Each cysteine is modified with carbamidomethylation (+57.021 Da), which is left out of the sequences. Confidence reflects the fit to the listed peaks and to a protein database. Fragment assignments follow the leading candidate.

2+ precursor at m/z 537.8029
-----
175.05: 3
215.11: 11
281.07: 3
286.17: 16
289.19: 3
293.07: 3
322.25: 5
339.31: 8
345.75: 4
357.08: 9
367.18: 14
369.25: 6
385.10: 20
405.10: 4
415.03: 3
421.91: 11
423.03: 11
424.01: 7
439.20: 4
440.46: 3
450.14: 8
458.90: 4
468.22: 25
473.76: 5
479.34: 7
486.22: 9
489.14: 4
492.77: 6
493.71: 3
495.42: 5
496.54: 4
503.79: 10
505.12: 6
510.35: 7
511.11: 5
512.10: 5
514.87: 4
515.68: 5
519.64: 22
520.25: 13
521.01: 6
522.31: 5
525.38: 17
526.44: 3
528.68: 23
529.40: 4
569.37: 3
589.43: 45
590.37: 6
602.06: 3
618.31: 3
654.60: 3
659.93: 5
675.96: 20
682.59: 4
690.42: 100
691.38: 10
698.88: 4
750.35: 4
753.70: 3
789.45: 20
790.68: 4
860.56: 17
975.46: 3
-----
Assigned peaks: y6 at 690.42, y5 at 589.43, b5-H2O at 468.22, precursor-H2O++ at 528.68, b4 at 385.10, y7 at 789.45, y8 at 860.56, b3 at 286.17, b4-H2O at 367.18, y8-H2O++ at 421.91, b2 at 215.11, y6 isotope at 691.38, b5 at 486.22, y5 isotope at 590.37, y2 at 322.25, y6++ at 345.75, y9 at 975.46, y1 at 175.05
Rank 1: VDAVTPAVFR
Probability correct: 0.99
Chemical formula: C49H79N13O14; Matched intensity: 56%; Species: Trypanosoma brucei; Measured neutral mass: 1073.591 Da

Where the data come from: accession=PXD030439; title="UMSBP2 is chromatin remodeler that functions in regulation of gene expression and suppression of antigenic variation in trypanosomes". In terms of species, the sample is from Trypanosoma brucei. Conditions of this sample: material: cell lysate; treatment: affinity pull-down with TbUMSBP2 bait; extract: high-salt eluate, SDS-PAGE gel band, tryptic digest. Enzymatic digestion was performed using trypsin. Spectra were recorded on LTQ Orbitrap using CID fragmentation. The fragment scans are low resolution (about ±0.5 m/z).